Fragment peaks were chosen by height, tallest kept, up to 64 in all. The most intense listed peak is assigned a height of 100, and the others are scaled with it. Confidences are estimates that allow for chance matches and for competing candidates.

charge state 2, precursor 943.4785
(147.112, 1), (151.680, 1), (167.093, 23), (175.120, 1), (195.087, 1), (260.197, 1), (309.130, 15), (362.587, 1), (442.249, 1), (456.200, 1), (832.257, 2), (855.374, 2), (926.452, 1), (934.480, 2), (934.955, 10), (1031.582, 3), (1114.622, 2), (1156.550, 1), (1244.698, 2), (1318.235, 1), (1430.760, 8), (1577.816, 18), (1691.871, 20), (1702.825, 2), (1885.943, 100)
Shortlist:
* H(cam)NFGENVSLTGVAGGTIR - 0.35
* (cam)-HNFGENVSLTGVAGGTIR - 0.05
The fragments leave the site open.
Marked peaks (top candidate): 167.093 = a1 | 175.120 = y1 | 309.130 = b2 | 456.200 = b3 | 855.374 = b7 | 934.480 = precursor-H2O^2 | 934.955 = precursor-NH3^2 | 1031.582 = y11 | 1156.550 = b10 | 1244.698 = y13 | 1430.760 = y15 | 1577.816 = y16 | 1691.871 = y17 | 1885.943 = precursor

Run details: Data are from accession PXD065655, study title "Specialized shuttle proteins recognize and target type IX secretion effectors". In terms of species, the sample is from Flavobacterium johnsoniae. Peptides were generated by digestion with trypsin. The peptides were measured on Q Exactive Plus. The software merged each recognised isotope cluster into one peak at charge 1.